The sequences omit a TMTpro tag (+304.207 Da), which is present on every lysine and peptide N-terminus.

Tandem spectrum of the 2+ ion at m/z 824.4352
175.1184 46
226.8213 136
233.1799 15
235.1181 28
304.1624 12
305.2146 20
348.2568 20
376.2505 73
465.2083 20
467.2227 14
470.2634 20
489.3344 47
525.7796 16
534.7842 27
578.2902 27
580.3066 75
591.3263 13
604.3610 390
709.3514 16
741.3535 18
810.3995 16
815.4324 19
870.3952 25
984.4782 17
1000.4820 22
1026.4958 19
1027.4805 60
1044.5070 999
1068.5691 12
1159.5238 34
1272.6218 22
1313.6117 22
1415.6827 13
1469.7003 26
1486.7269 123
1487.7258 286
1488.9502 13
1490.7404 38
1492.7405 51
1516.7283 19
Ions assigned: 175.1184 is y1 +R; 304.1624 is y2 +E; 467.2227 is y3 +Y; 580.3066 is y4 +L; 709.3514 is y5 +E; 810.3995 is y6 +T; 1044.5070 is y8 +PH; 1272.6218 is y10 +LD; 376.2505 is b1 +A; 489.3344 is b2 +L; 604.3610 is b3 +D; 470.2634 is b6^2 +PHT; 1068.5691 is b7 +E; 534.7842 is b7^2; 591.3263 is b8^2 +L; 1026.4958 is y8-18; 1027.4805 is y8-17; 525.7796 is b7-18^2; 348.2568 is a1; 815.4324 is precursor-18^2; 235.1181 is int PH; 465.2083 is int PHTE; 578.2902 is int PHTEL; 741.3535 is int PHTELY; 305.2146 is whole tag
Best candidate: ALDPHTELYER (confidence 99%)
Modifications: only the fixed ones
Calculated mass: 1646.8589 Da
Mass error: -1.8 ppm
Matched intensity: 71%
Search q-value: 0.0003
Protein match: Uncharacterized protein (Bd2356, Q6MKN2)
Species: Bdellovibrio bacteriovorus

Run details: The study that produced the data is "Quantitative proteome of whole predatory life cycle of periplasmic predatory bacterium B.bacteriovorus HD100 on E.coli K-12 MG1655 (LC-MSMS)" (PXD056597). organism=Bdellovibrio bacteriovorus HD100. Recorded for this sample: strain: HD100 and K-12 MG1655; material: cell pellet; genotype: wild type; medium: Ca/HEPES buffer. The peptides come from proteins digested with trypsin. MS instrument: Orbitrap Fusion Lumos.